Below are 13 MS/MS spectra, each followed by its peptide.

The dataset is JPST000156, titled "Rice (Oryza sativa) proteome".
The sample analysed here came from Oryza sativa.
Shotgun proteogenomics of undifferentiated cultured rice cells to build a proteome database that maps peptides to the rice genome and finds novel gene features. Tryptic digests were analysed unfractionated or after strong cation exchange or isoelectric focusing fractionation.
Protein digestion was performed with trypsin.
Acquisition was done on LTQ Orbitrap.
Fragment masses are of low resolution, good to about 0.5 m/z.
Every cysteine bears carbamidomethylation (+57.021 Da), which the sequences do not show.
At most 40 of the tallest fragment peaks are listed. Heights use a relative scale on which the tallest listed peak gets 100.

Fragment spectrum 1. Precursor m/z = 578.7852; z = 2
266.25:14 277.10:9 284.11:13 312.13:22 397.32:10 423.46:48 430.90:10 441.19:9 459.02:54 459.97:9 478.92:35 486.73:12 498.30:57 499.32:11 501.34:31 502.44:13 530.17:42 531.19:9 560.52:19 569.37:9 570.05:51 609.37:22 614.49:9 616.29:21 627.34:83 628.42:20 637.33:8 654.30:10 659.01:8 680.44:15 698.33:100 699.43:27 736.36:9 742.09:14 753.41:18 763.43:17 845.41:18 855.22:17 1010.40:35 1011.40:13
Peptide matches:
#1 [Gln->pyro-Glu]-QAEFAETLHK: 0.99
Molecular formula: C52H77N13O17
Peaks accounted for: [(698.33, "y6"), (627.34, "y5"), (498.30, "y4"), (459.02, "b4"), (570.05, "parent-H2O(2+)"), (423.46, "y7(2+)"), (530.17, "b5"), (1010.40, "b9"), (699.43, "y6 iso1"), (312.13, "b3"), (628.42, "y5 iso1"), (845.41, "y7"), (284.11, "y2 or a3"), (1011.40, "b9 iso1"), (499.32, "y4 iso1"), (397.32, "y3"), (441.19, "b4-H2O"), (459.97, "b4 iso1"), (531.19, "b5 iso1")]

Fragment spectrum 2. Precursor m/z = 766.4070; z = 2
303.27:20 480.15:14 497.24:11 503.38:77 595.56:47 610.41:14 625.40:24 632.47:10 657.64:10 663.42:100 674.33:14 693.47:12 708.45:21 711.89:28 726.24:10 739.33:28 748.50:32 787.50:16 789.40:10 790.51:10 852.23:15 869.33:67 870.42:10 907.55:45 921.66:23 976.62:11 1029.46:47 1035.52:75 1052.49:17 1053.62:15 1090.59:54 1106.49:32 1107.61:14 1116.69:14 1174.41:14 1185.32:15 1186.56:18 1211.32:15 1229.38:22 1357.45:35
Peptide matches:
#1 LAQLAQMLCSLQR: 0.99
Molecular formula: C64H114N20O19S2
Peaks accounted for: [(663.42, "y5"), (503.38, "y4"), (1035.52, "y8"), (869.33, "b8"), (1029.46, "b9"), (907.55, "y7"), (1106.49, "y9"), (739.33, "b7-NH3"), (625.40, "b6"), (303.27, "y2"), (1107.61, "y9 iso1"), (1116.69, "b10"), (480.15, "b5-NH3"), (610.41, "y10(2+)"), (674.33, "y11(2+)"), (497.24, "b5"), (870.42, "b8 iso1")]

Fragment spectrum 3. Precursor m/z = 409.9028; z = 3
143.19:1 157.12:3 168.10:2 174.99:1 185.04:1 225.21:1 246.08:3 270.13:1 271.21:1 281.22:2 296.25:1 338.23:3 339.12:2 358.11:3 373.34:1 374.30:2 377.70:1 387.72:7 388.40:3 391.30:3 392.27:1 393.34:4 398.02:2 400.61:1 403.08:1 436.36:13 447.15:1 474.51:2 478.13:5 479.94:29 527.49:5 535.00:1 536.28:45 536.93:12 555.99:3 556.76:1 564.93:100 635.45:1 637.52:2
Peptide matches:
#1 VGISPHYSVIR: 0.99
Molecular formula: C56H90N16O15
Peaks accounted for: [(564.93, "y10(2+)"), (536.28, "y9(2+)"), (479.94, "y8(2+)"), (436.36, "y7(2+) or b5-H2O"), (555.99, "y10-H2O(2+)"), (358.11, "y9(3+)"), (637.52, "y5")]

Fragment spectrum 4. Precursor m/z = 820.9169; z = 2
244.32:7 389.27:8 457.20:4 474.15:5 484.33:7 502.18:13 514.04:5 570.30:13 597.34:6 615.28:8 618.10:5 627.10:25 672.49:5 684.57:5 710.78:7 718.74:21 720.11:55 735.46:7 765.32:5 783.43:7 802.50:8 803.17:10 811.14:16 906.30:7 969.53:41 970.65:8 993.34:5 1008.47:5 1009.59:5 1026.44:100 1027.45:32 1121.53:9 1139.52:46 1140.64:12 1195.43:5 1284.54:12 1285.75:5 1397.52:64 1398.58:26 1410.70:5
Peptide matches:
#1 SDADILGPHSQYLPK: 0.99
Molecular formula: C73H113N19O24
Peaks accounted for: [(1026.44, "y9"), (1397.52, "b13"), (720.11, "y13(2+)"), (1139.52, "y10"), (969.53, "y8"), (1027.45, "y9 iso1"), (1398.58, "b13 iso1"), (627.10, "y11(2+)"), (570.30, "y10(2+)"), (502.18, "b5"), (1140.64, "y10 iso1"), (1284.54, "b12"), (1121.53, "b11"), (389.27, "b4"), (970.65, "y8 iso1"), (615.28, "b6"), (484.33, "b5-H2O"), (906.30, "b9"), (244.32, "y2"), (735.46, "y6"), (597.34, "b6-H2O"), (474.15, "a5"), (684.57, "y12(2+)"), (514.04, "y9(2+)"), (1008.47, "y9-H2O"), (672.49, "b7"), (993.34, "b10")]

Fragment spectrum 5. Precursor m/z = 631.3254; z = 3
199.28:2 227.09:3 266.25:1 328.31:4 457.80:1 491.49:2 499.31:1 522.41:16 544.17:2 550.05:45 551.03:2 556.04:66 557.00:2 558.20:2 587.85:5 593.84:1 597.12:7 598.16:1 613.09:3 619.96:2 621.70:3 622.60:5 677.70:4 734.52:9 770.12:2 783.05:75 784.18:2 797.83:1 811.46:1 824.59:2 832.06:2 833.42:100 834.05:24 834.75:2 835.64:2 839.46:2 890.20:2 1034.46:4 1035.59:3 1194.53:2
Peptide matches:
#1 LITPICPHYAEHVWR: 0.99
Molecular formula: C88H130N24O21S
Peaks accounted for: [(833.42, "y13(2+)"), (783.05, "y12(2+)"), (556.04, "y13(3+)"), (550.05, "y13-H2O(3+)"), (522.41, "y12(3+)"), (734.52, "y11(2+)"), (597.12, "y4"), (328.31, "b3"), (677.70, "y10(2+)"), (227.09, "b2"), (199.28, "a2"), (1194.53, "y9"), (598.16, "y4 iso1")]

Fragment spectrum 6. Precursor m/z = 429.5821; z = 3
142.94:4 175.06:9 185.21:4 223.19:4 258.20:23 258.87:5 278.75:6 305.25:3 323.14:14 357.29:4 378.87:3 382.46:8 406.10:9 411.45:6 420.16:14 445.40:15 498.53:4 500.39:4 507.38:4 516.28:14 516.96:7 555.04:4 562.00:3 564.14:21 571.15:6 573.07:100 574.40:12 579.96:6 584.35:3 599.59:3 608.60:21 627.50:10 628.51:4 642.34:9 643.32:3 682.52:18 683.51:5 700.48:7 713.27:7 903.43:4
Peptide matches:
#1 AAIKEEAEGKLK: 0.99
Molecular formula: C56H99N15O19
Peaks accounted for: [(573.07, "y10(2+)"), (608.60, "y11(2+)"), (445.40, "y4"), (516.28, "y9(2+)"), (323.14, "y6(2+)"), (574.40, "y5"), (627.50, "y6-H2O"), (406.10, "y11(3+)"), (642.34, "b6"), (713.27, "b7"), (628.51, "y6-H2O iso1"), (142.94, "b2"), (223.19, "y4(2+)"), (357.29, "b7(2+)"), (903.43, "y8"), (643.32, "b6 iso1")]

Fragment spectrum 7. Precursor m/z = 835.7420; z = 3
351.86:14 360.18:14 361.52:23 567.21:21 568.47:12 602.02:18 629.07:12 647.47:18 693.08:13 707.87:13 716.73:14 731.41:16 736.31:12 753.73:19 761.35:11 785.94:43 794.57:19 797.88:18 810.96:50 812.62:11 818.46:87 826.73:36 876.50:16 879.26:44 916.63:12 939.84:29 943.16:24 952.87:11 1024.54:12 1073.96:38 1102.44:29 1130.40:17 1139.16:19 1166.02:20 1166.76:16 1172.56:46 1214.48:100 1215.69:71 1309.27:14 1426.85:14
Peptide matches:
#1 LSRPNADELGYADSVSVEEIGGAR: 0.90
Molecular formula: C105H169N31O40
Peaks accounted for: [(785.94, "b15-H2O(2+)"), (1073.96, "b20(2+)"), (1102.44, "b21(2+)"), (1166.02, "b23(2+)"), (1130.40, "b22(2+)"), (731.41, "y7"), (876.50, "y17(2+)"), (360.18, "y4"), (693.08, "b13-H2O(2+)"), (736.31, "b7-H2O or b14-H2O(2+)"), (568.47, "b5"), (952.87, "b18(2+)")]

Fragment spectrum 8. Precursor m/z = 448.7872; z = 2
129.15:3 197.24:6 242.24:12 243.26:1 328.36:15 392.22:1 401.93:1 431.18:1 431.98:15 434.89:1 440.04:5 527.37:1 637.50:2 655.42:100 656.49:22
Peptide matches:
#1 LKPASRPK: 0.90
Molecular formula: C40H73N13O10
Peaks accounted for: [(655.42, "y6"), (656.49, "y6 iso1"), (328.36, "y6(2+)"), (242.24, "b2"), (440.04, "parent-H2O(2+)"), (129.15, "y1-H2O")]

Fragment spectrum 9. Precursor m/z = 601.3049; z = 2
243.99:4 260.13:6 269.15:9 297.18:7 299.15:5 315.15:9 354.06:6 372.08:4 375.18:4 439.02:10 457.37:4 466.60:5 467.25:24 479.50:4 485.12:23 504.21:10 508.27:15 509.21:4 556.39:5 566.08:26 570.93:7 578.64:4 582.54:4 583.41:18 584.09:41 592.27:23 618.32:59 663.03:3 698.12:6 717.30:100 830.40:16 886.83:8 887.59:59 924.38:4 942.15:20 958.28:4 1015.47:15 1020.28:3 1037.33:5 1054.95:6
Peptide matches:
#1 ADGAGLVNEDLK: 0.99
Molecular formula: C50H84N14O20
Peaks accounted for: [(717.30, "y6"), (618.32, "y5"), (887.59, "y8"), (584.09, "b7"), (566.08, "b7-H2O or y11(2+)"), (467.25, "b6-H2O"), (592.27, "parent-H2O(2+)"), (485.12, "b6"), (942.15, "b10"), (830.40, "y7"), (508.27, "y10(2+)"), (1015.47, "y10"), (504.21, "y4"), (315.15, "b4"), (297.18, "b4-H2O"), (260.13, "y2"), (354.06, "b5-H2O"), (698.12, "b8"), (1037.33, "b11-H2O"), (372.08, "b5"), (924.38, "b10-H2O"), (243.99, "b3"), (375.18, "y3"), (958.28, "y9")]

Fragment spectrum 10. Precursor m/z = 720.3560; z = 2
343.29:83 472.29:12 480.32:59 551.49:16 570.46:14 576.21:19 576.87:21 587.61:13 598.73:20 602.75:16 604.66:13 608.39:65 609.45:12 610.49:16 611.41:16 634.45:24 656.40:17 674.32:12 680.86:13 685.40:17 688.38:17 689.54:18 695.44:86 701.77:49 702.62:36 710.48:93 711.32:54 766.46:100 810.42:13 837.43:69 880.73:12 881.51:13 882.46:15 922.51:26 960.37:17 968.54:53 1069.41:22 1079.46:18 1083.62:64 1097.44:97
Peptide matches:
#1 ATALDMAASGAHPAR: 0.99
Molecular formula: C59H98N20O20S
Peaks accounted for: [(766.46, "y8"), (1097.44, "b12"), (695.44, "y7"), (343.29, "y3"), (837.43, "y9"), (608.39, "y6"), (1083.62, "y11"), (480.32, "y4"), (968.54, "y10"), (634.45, "y13(2+)"), (1079.46, "b12-H2O"), (960.37, "b11"), (656.40, "b7-H2O"), (551.49, "y5"), (609.45, "y6 iso1"), (674.32, "b7"), (472.29, "b5")]

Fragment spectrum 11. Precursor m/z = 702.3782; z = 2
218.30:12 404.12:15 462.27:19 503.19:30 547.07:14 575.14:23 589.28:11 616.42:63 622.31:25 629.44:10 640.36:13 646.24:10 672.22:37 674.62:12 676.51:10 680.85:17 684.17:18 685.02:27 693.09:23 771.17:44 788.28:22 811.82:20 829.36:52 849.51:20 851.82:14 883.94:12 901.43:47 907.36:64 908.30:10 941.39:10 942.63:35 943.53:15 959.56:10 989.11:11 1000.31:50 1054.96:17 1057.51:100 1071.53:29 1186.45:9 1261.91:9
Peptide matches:
#1 AAGFDLNVIVADAK: 0.99
Molecular formula: C63H102N16O20
Peaks accounted for: [(1057.51, "y10"), (616.42, "y6"), (829.36, "y8"), (901.43, "b9"), (672.22, "b7-NH3"), (942.63, "y9"), (503.19, "y5"), (1071.53, "b11"), (622.31, "y12-H2O(2+)"), (575.14, "b6"), (788.28, "b8"), (404.12, "y4"), (943.53, "y9 iso1"), (1186.45, "b12")]

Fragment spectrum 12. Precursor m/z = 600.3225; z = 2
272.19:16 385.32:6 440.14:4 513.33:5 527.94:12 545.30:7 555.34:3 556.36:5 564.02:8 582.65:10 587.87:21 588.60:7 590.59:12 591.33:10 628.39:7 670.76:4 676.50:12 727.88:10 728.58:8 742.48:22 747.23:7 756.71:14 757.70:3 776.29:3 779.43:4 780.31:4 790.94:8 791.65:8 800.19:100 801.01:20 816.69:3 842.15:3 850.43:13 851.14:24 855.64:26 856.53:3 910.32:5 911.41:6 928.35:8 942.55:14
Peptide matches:
#1 SGLSLNDQLPR: 0.99
Molecular formula: C50H86N16O18
Peaks accounted for: [(855.64, "y7"), (742.48, "y6"), (272.19, "y2"), (942.55, "y8"), (591.33, "parent-H2O(2+)"), (628.39, "y5"), (385.32, "y3"), (911.41, "b9-NH3"), (513.33, "y4"), (856.53, "y7 iso1"), (555.34, "b6-NH3")]

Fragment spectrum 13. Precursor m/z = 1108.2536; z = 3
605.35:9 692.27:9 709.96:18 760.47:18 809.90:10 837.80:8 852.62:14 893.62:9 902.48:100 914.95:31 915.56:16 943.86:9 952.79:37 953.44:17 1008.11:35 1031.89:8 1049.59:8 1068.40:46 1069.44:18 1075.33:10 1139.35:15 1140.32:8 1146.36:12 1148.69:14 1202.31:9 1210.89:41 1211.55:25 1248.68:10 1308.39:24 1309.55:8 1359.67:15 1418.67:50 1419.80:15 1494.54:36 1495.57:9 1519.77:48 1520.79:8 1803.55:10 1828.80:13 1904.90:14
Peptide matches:
#1 LTLHNLCPYPVWPLVTPNTGFPSISGNTAR: 0.90
Molecular formula: C152H232N40O42S
Peaks accounted for: [(902.48, "y9 or b15(2+)"), (1418.67, "y14"), (1519.77, "y15"), (1210.89, "b21(2+)"), (952.79, "b16(2+)"), (1494.54, "b12"), (1008.11, "y19(2+)"), (914.95, "y18(2+)"), (1308.39, "b11"), (709.96, "y14(2+)"), (760.47, "y15(2+)"), (1359.67, "b24(2+)"), (1419.80, "y14 iso1"), (852.62, "b7 or b14(2+)"), (1904.90, "b16"), (1828.80, "y18"), (809.90, "y16(2+)"), (943.86, "b16-H2O(2+)"), (893.62, "b15-H2O(2+)"), (605.35, "y6 or b10(2+)"), (1495.57, "b12 iso1"), (692.27, "b6"), (1202.31, "b21-H2O(2+)"), (1520.79, "y15 iso1"), (1309.55, "b11 iso1")]